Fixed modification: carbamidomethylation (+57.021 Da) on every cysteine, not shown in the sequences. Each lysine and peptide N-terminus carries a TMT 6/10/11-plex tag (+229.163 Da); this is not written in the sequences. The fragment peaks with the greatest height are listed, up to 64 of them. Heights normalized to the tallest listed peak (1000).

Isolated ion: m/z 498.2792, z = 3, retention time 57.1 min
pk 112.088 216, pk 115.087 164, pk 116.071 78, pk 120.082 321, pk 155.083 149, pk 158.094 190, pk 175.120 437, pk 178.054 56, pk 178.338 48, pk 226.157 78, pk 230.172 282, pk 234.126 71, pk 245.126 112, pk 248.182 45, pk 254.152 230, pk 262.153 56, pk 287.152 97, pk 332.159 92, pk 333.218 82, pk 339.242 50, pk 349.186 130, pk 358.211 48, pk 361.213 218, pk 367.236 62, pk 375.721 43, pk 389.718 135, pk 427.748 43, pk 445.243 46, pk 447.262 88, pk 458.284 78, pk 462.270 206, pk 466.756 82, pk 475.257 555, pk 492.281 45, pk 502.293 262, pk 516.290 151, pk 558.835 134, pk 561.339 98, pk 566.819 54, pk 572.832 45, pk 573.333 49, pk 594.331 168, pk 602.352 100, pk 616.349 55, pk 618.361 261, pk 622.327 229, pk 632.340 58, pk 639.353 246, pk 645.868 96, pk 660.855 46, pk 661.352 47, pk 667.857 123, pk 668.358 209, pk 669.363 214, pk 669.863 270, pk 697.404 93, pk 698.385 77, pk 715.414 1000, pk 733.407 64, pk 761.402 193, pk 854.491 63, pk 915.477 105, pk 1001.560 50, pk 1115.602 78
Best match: MNFRPGVLSSR
Estimated confidence: 0.99
PTMs: only the fixed ones
Mass error: -1.7 ppm
Cleavages seen: 10 of 10
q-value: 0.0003
Protein match: Inter-alpha-trypsin inhibitor heavy chain H4 (ITIH4, Q14624)
Order taken from the database: none
What each peak is: y1 = 175.120; y2 = 262.153; y3 = 349.186; y4 = 462.270; y5 = 561.339; y6 = 618.361; y7 = 715.414; y7 2+ = 358.211; y10 2+ = 566.819; b1 = 361.213; b2 = 475.257; b3 = 622.327; b4 2+ = 389.718; b6 2+ = 466.756; b7 2+ = 516.290; b8 2+ = 572.832; b9 2+ = 616.349; y1-NH3 = 158.094; y2-NH3 = 245.126; y3-NH3 = 332.159; y4-NH3 = 445.243; y7-H2O = 697.404; y7-NH3 = 698.385; y8-NH3 = 854.491; y8-NH3 2+ = 427.748; y9-NH3 = 1001.560; y10-NH3 = 1115.602; b4-NH3 = 761.402; b6-NH3 = 915.477; a1 = 333.218; a2 = 447.262; a3 = 594.331; p-H2O 3+ = 492.281; internal PG = 155.083; internal PGV = 254.152; internal PGVL = 367.236; R-NH3 immonium = 112.088; F immonium = 120.082; whole tag = 230.172; b8 2+ M+1 = 573.333

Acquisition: Species in the dataset: Homo sapiens and Rattus norvegicus. Proteolysis: trypsin. Acquired on Orbitrap Fusion Lumos with HCD.